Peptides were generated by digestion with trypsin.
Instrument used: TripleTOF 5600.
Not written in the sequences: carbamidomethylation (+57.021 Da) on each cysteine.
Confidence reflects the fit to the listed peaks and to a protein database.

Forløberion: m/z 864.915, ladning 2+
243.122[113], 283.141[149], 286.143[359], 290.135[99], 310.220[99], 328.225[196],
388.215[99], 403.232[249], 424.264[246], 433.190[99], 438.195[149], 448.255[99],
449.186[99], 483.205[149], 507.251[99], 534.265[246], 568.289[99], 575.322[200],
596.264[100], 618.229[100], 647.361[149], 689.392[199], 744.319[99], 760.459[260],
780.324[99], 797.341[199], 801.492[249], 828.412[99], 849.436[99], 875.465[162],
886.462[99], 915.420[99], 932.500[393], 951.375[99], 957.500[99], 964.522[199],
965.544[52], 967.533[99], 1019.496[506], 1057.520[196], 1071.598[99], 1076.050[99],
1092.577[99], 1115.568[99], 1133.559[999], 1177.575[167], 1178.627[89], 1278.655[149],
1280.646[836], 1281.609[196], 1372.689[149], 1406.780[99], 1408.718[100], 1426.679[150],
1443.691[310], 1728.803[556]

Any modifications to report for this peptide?
None to report.

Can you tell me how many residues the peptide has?
The peptide has 15 residues.

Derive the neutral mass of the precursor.
Subtract 1.00728 from the m/z and multiply the result by 2: 1727.815 Da.

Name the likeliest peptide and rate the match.
* GDIYFNSGDLLMIDR (prob. 0.99)

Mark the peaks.
* 403.23 = y3
* 534.27 = y4
* 647.36 = y5
* 875.47 = y7
* 932.50 = y8
* 1133.56 = y10
* 1280.65 = y11
* 1443.69 = y12
* 286.14 = b3
* 596.26 = b5
* 797.34 = b7
* 1115.57 = y10-H2O
* 1426.68 = y12-NH3
* 780.32 = b7-NH3
* 951.38 = b9-H2O
* 1177.58 = b11-H2O

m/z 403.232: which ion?
The peak at m/z 403.232 belongs to y3, i.e. the last 3 residues (IDR), charge 1+.